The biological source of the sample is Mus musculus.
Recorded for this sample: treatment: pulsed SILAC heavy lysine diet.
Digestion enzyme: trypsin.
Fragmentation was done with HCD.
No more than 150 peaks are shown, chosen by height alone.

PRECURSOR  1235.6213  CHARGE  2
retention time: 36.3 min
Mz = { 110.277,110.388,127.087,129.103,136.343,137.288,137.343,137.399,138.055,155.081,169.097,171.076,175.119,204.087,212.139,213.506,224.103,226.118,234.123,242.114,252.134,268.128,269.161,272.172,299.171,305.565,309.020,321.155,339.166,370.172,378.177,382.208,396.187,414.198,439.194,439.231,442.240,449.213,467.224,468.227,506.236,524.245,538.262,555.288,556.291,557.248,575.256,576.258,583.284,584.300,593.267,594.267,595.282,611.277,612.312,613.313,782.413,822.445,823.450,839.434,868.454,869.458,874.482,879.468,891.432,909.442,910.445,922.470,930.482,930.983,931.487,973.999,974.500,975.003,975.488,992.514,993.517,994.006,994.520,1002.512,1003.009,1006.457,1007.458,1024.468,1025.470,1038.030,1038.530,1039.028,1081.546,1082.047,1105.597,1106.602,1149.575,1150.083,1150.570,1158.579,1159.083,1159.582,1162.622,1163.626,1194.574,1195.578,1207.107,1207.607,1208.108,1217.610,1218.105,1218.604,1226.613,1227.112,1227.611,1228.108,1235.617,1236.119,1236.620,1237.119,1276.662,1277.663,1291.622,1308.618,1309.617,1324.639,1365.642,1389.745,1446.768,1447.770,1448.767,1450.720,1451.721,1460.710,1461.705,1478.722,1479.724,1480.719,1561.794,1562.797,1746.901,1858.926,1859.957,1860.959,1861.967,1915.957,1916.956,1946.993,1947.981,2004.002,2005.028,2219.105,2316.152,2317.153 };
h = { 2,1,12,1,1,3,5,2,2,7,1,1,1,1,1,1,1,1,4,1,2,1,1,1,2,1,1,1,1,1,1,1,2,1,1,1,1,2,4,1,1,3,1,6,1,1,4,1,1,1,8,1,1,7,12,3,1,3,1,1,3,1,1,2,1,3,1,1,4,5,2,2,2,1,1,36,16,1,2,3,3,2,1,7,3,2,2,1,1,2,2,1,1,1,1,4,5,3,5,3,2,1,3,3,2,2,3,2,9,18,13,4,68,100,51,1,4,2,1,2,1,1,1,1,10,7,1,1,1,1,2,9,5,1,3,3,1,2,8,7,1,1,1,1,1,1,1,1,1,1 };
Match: GPPGSAGSP[+15.9949]GKDGLNGLP[+15.9949]GPIGP[+15.9949]P[+15.9949]GPR, moderate
Measured neutral mass: 2469.228 Da
Ions assigned: 175.119 (y1), 272.172 (y2), 442.240 (y4), 555.288 (y5), 612.312 (y6), 822.445 (y8), 879.468 (y9), 992.514 (y10), 1105.597 (y11), 1162.622 (y12), 1276.662 (y13), 1389.745 (y14), 1446.768 (y15), 1561.794 (y16), 1746.901 (y18), 1859.957 (y19), 930.482 (y19++), 1946.993 (y20), 973.999 (y20++), 2004.002 (y21), 1002.512 (y21++), 1038.030 (y22++), 1081.546 (y23++), 2219.105 (y24), 2316.152 (y25), 1158.579 (y25++), 1207.107 (y26++), 155.081 (b2), 252.134 (b3), 396.187 (b5), 467.224 (b6), 524.245 (b7), 611.277 (b8), 909.442 (b11), 1024.468 (b12), 1194.574 (b14), 1308.618 (b15), 1365.642 (b16), 1478.722 (b17), 1858.926 (b21), 1915.957 (b22), 538.262 (y5-NH3), 595.282 (y6-NH3), 975.488 (y10-NH3), 1149.575 (y25-H2O++), 234.123 (b3-H2O), 378.177 (b5-H2O), 449.213 (b6-H2O), 506.236 (b7-H2O), 593.267 (b8-H2O), 891.432 (b11-H2O), 1006.457 (b12-H2O), 1460.710 (b17-H2O), 1461.705 (b17-NH3), 127.087 (a2), 439.231 (a6), 583.284 (a8), 1450.720 (a17), 1226.613 (parent-H2O++), 1227.112 (parent-NH3++), 1235.617 (parent++), 171.076 (int. P[+15.9949]G), 224.103 (int. PGS-H2O), 242.114 (int. PGS), 268.128 (int. P[+15.9949]GP), 299.171 (int. P[+15.9949]GK), 339.166 (int. PPGS), 370.172 (int. PGSAG), 414.198 (int. P[+15.9949]GKD), 584.300 (int. P[+15.9949]GKDGL), 468.227 (b6 isotope), 556.291 (y5 isotope), 594.267 (b8-H2O isotope), 613.313 (y6 isotope), 823.450 (y8 isotope), 910.445 (b11 isotope), 930.983 (y19++ isotope), 931.487 (y19++ 2nd isotope), 974.500 (y20++ isotope), 975.003 (y20++ 2nd isotope), 993.517 (y10 isotope), 994.520 (y10 2nd isotope), 1003.009 (y21++ isotope), 1007.458 (b12-H2O isotope), 1025.470 (b12 isotope), 1038.530 (y22++ isotope), 1039.028 (y22++ 2nd isotope), 1082.047 (y23++ isotope), 1106.602 (y11 isotope), 1150.083 (y25-H2O++ isotope), 1159.083 (y25++ isotope), 1159.582 (y25++ 2nd isotope), 1163.626 (y12 isotope), 1195.578 (b14 isotope), 1207.607 (y26++ isotope), 1208.108 (y26++ 2nd isotope), 1227.611 (parent-NH3++ isotope), 1228.108 (parent-NH3++ 2nd isotope), 1236.119 (parent++ isotope), 1236.620 (parent++ 2nd isotope), 1237.119 (parent++ 3rd isotope), 1277.663 (y13 isotope), 1309.617 (b15 isotope), 1447.770 (y15 isotope), 1448.767 (y15 2nd isotope), 1451.721 (a17 isotope), 1479.724 (b17 isotope), 1480.719 (b17 2nd isotope), 1562.797 (y16 isotope), 1860.959 (y19 isotope), 1861.967 (y19 2nd isotope), 1916.956 (b22 isotope), 1947.981 (y20 isotope), 2317.153 (y25 isotope)